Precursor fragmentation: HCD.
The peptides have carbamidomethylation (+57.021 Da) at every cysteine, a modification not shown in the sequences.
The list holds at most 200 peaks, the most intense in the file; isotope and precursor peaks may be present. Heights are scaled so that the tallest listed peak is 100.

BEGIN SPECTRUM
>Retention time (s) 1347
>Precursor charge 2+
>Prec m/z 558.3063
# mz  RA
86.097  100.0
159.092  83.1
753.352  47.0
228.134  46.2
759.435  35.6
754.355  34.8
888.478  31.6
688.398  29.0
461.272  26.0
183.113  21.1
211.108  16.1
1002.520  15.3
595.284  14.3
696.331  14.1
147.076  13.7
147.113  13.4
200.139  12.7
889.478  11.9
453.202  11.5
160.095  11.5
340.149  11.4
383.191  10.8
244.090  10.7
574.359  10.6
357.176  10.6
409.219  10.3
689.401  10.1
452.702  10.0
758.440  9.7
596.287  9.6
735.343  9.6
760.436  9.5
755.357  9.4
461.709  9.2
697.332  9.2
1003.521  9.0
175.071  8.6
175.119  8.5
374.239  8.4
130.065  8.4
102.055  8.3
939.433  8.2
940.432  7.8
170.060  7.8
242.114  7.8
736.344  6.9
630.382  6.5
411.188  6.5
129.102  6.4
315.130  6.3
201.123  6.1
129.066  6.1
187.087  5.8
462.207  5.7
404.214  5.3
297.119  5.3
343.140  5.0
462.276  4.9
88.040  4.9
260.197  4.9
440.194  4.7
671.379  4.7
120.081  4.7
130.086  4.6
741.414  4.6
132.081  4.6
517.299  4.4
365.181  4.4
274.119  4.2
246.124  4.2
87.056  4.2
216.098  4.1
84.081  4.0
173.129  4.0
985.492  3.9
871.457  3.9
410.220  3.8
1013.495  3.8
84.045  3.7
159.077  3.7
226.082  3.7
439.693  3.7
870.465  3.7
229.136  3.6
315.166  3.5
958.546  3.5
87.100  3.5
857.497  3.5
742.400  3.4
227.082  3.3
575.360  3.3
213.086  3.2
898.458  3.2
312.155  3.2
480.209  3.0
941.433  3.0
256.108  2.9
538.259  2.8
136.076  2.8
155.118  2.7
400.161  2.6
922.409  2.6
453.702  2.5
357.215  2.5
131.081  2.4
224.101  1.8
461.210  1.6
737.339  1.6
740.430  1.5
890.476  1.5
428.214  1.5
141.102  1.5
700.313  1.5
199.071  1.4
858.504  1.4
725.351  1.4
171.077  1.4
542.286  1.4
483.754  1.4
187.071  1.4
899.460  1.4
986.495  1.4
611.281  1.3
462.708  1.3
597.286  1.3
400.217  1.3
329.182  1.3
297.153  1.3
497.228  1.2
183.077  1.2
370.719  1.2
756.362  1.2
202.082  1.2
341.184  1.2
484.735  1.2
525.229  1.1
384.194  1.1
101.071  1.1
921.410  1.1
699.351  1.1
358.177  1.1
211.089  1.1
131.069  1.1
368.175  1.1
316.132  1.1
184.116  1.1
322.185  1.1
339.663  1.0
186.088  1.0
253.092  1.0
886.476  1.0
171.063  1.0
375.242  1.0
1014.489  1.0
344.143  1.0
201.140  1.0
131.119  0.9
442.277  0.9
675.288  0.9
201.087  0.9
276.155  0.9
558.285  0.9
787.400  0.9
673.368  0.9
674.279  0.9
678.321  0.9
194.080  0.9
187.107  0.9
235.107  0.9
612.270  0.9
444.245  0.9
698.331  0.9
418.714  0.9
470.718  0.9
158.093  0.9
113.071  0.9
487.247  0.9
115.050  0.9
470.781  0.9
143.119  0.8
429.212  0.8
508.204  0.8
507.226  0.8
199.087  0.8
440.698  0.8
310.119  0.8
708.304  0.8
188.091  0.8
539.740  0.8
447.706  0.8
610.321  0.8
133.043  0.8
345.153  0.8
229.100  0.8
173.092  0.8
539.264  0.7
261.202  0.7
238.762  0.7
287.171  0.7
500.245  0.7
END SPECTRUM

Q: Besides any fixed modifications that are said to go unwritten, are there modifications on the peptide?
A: Modifications to report: none.

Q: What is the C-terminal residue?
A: K, that is, lysine.

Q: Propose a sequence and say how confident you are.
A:
* LNEANLSNLK, very high, 99%

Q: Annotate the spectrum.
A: imm(E-H2O) 84.045 | imm(K-NH3) 84.081 | imm(L/I) 86.097 | imm(N) 87.056 | imm(L/I) iso1 87.100 | imm(E) 102.055 | y1-H2O+ 129.102 | y1-NH3+ 130.086 | y1+ 147.113 | internal AN-CO 158.093 | internal EA-CO 173.092 | internal LS-CO 173.129 | internal EA-H2O 183.077 | internal LS-H2O 183.113 | internal LS-H2O iso1 184.116 | internal AN 186.088 | a2+ 200.139 | internal EA 201.087 | internal LS 201.123 | internal SN 202.082 | b2-NH3+ 211.108 | internal NE-CO 216.098 | internal NE-H2O 226.082 | b2+ 228.134 | b2+ iso1 229.136 | internal NE 244.090 | y2+ 260.197 | y2+ iso1 261.202 | internal NEA-H2O 297.119 | internal NLS-H2O 297.153 | internal NEA 315.130 | internal NLS 315.166 | internal NEA iso1 316.132 | a3+ 329.182 | b3-NH3+ 340.149 | b3+ 357.176 | y3-NH3+ 357.215 | b3+ iso1 358.177 | y3+ 374.239 | y3+ iso1 375.242 | a4+ 400.217 | b4-NH3+ 411.188 | b4+ 428.214 | internal NLSN 429.212 | y4-NH3+ 444.245 | y4+ 461.272 | y4+ iso1 462.276 | b5-NH3+ 525.229 | y5+ 574.359 | y5+ iso1 575.360 | y6+ 688.398 | y6+ iso1 689.401 | b7-NH3+ 725.351 | y7+ 759.435 | y7+ iso1 760.436 | y8-H2O+ 870.465 | y8-NH3+ 871.457 | y8+ 888.478 | y8+ iso1 889.478 | y8+ iso2 890.476 | y9-NH3+ 985.492 | y9-NH3+ iso1 986.495 | y9+ 1002.520 | y9+ iso1 1003.521

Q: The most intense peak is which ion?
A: The ion observed at m/z 86.097 is imm(L/I). It represents the immonium ion of leucine or isoleucine.